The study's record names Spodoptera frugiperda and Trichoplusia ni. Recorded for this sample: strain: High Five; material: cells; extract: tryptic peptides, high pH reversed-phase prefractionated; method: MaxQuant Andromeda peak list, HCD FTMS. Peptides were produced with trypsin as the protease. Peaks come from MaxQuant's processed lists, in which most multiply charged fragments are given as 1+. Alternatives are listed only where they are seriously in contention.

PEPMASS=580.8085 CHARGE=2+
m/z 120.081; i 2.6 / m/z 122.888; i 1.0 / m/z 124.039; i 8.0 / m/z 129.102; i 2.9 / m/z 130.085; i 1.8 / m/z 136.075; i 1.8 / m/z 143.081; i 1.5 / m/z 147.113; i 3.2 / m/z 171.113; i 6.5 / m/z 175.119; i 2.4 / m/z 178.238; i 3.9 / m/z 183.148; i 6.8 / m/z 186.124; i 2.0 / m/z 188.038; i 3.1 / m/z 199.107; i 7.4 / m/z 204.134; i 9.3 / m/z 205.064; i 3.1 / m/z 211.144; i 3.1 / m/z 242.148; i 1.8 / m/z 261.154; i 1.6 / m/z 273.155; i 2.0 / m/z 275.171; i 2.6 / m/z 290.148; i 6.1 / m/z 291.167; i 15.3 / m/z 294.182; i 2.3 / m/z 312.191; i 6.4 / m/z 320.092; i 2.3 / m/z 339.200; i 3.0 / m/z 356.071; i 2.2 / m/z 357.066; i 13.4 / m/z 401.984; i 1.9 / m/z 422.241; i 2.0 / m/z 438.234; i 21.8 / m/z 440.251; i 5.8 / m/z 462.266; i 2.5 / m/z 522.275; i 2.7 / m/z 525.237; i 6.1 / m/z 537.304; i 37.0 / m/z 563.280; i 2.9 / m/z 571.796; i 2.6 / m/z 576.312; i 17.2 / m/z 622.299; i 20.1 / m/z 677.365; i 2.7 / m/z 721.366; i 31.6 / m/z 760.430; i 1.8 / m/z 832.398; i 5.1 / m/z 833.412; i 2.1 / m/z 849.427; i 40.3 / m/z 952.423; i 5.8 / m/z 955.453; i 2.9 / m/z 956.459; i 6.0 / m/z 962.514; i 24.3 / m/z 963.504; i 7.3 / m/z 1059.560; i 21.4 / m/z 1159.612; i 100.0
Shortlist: {"TPLQVC[Carbamidomethyl]TSVR": 0.75, "TPLQVC[Carbamidomethyl]STVR": 0.15}
More than one peptide fits the precursor and some of the fragments.
Observed mass: 1159.602 Da
Peak annotations, assuming the first: y1 (175.119); y4 (462.266); y5 (622.299); y6 (721.366); y7 (849.427); y8 (962.514); y9 (1059.560); b2 (199.107); b3 (312.191); b4 (440.251); y7-NH3 (832.398); b3-H2O (294.182); b4-H2O (422.241); a2 (171.113); precursor-H2O^2 (571.796); internal PLQ (339.200)